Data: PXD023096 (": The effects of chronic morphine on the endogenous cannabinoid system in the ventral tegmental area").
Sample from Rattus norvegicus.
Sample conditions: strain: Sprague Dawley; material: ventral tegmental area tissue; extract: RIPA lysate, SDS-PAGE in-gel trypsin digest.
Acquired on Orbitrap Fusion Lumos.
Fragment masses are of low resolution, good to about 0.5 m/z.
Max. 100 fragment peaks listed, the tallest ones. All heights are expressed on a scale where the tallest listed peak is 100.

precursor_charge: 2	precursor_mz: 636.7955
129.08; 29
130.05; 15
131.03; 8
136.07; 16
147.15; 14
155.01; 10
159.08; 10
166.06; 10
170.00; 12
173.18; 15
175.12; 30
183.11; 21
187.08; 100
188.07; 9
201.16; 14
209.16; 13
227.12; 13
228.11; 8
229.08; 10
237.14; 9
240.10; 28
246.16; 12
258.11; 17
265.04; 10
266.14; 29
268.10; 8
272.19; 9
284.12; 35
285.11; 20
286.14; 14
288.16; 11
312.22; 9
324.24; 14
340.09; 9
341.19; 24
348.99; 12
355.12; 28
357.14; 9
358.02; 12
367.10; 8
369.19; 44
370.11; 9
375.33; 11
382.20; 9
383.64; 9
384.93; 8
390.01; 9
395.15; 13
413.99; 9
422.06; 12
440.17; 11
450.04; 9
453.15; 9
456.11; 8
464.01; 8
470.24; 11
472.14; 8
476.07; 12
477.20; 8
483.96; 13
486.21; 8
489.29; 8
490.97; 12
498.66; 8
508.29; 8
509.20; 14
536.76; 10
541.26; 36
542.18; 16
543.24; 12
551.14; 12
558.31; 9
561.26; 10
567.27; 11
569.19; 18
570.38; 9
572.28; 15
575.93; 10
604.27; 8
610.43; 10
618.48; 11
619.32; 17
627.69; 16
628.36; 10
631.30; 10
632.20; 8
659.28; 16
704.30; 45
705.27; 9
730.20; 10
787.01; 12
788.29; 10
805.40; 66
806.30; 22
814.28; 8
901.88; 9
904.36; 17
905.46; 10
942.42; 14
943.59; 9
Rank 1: [Ammonia-loss]-QAGEVTYADAHK
Chance of being right: 0.99
Molecular formula: C55H81N15O20
Monoisotopic mass: 1271.5782 Da
Mass error: -1.4 ppm
Bonds covered: 10 of 11
Measured neutral mass: 1271.576 Da
Matched peaks:
- 129.08: y1-H2O
- 136.07: immonium Y
- 147.15: y1
- 155.01: a2
- 166.06: b2-NH3
- 183.11: b2
- 240.10: b3
- 266.14: y2-H2O
- 284.12: y2
- 355.12: y3
- 369.19: b4
- 370.11: b4 isotope
- 440.17: a5
- 470.24: y4
- 541.26: y5
- 542.18: y5 isotope
- 569.19: b6
- 627.69: precursor-H2O++
- 704.30: y6
- 705.27: y6 isotope
- 805.40: y7
- 806.30: y7 isotope
- 904.36: y8
- 905.46: y8 isotope